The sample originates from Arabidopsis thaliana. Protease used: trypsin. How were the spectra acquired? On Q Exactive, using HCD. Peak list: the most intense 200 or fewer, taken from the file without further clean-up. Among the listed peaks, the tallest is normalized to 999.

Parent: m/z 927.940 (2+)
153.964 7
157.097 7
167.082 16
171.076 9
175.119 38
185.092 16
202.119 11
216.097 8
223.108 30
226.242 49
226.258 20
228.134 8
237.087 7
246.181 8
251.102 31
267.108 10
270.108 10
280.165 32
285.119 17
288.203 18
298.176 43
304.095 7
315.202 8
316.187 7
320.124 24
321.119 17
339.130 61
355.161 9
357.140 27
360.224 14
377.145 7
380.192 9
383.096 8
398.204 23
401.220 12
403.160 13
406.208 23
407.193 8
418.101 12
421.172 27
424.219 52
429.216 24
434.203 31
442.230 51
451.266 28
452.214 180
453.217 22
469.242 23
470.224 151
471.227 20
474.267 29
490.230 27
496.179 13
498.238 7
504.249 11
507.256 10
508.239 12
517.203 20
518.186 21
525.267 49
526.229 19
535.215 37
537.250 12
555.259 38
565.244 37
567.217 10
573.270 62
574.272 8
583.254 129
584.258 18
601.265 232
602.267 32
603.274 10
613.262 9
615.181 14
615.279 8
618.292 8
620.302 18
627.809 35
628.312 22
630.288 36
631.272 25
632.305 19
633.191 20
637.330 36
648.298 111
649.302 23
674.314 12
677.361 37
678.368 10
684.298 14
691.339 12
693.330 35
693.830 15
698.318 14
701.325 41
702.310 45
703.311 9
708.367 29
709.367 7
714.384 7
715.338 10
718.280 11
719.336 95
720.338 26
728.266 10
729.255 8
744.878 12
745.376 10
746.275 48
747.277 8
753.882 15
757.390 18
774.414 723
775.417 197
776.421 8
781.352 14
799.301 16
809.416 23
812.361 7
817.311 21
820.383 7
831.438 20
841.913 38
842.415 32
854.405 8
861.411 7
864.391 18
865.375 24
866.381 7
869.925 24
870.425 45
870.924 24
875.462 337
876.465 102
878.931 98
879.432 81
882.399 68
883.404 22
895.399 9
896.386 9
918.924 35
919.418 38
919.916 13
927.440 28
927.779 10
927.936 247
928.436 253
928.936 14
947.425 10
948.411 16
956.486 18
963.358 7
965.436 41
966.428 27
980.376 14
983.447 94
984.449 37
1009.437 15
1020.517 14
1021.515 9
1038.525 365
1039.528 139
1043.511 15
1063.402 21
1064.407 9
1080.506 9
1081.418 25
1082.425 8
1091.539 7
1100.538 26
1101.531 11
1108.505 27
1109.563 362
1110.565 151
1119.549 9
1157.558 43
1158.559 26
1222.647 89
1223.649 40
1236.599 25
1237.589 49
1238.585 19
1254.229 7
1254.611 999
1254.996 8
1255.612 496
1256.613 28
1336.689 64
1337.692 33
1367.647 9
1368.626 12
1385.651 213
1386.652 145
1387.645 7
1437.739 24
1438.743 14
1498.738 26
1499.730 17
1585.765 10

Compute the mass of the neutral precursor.
Taking the proton mass 1.00728 off the m/z and then multiplying by 2 gives 1853.865 Da.

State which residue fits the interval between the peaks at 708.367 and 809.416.
The gap amounts to 101.049; the matching residue is threonine (T) at residue mass 101.048.

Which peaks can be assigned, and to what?
y2+: 246.181
y3+: 360.224
y4+: 474.267
y5+: 637.330
y6+: 708.367
y7+: 809.416
y8+: 956.486
y9+: 1043.511
y10+: 1100.538
y11+: 1157.558
y12+: 1254.611
y12++: 627.809
y13+: 1385.651
y13++: 693.330
y14+: 1498.738
y15+: 1585.765
y16++: 841.913
y17++: 870.425
b3+: 270.108
b4+: 357.140
b5+: 470.224
b6+: 601.265
b7+: 698.318
b9+: 812.361
y5-NH3+: 620.302
y6-NH3+: 691.339
y12-H2O+: 1236.599
y12-NH3+: 1237.589
y13-H2O+: 1367.647
y13-NH3+: 1368.626
y17-H2O++: 861.411
b4-H2O+: 339.130
b5-H2O+: 452.214
b6-H2O+: 583.254
a5+: 442.230
a6+: 573.270
precursor-H2O++: 918.924
precursor++: 927.936
int(PSL-H2O): 280.165
int(PSL): 298.176
int(SFTA): 407.193
int(PSLM): 429.216
b5-H2O+ M+1: 453.217
b5+ M+1: 471.227
a6+ M+1: 574.272
b6-H2O+ M+1: 584.258
b6+ M+1: 602.267
b6+ M+2: 603.274
y12++ M+1: 628.312
y13++ M+1: 693.830
y6+ M+1: 709.367
y16++ M+1: 842.415
y17++ M+1: 870.924
precursor-H2O++ M+1: 919.418
precursor-H2O++ M+2: 919.916
precursor++ M+1: 928.436
precursor++ M+2: 928.936
y11+ M+1: 1158.559
y12-NH3+ M+1: 1238.585
y12+ M+1: 1255.612
y12+ M+2: 1256.613
y13+ M+1: 1386.652
y13+ M+2: 1387.645
y14+ M+1: 1499.730

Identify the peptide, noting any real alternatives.
N(+0.98)GPSLMPGGSFTAYNNVK
Match confidence: 99%

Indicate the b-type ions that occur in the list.
b3, b4, b5, b6, b7 and b9.

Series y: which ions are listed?
y2, y3, y4, y5, y6, y7, y8, y9, y10, y11, y12, y13, y14, y15, y16 and y17.

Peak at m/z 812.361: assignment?
The peak at m/z 812.361 is b9+: the first 9 residues (NGPSLMPGG), charge 1+.